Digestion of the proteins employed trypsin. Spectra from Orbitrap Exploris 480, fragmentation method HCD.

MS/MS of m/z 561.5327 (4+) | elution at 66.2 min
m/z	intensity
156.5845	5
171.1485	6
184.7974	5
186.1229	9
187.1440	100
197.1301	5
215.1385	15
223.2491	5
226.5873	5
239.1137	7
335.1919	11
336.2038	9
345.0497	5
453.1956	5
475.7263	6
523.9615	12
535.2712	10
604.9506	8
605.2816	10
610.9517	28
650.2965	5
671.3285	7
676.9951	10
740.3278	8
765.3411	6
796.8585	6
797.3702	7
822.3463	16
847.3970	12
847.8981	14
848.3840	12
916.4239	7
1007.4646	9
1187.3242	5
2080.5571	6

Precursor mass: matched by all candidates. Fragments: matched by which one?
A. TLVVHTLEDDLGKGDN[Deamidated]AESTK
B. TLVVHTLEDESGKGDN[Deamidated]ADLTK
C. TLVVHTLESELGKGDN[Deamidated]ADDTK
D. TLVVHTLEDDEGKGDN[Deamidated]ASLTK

The answer is A. Matches (b and y ions) = 13 for A, 6 for B, 6 for C and 6 for D.

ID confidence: high, 98%
What each peak is: 186.1229 = internal GK, 187.1440 = a2, 197.1301 = b2-H2O, 215.1385 = b2, 239.1137 = internal HT, 335.1919 = y3, 336.2038 = internal VVH, 475.7263 = y9++, 535.2712 = y5, 610.9517 = y17+++, 650.2965 = y6, 676.9951 = y19+++, 740.3278 = y14++, 765.3411 = y7, 796.8585 = y15++, 822.3463 = y8, 847.3970 = y16++, 847.8981 = y16++ isotope, 1007.4646 = y10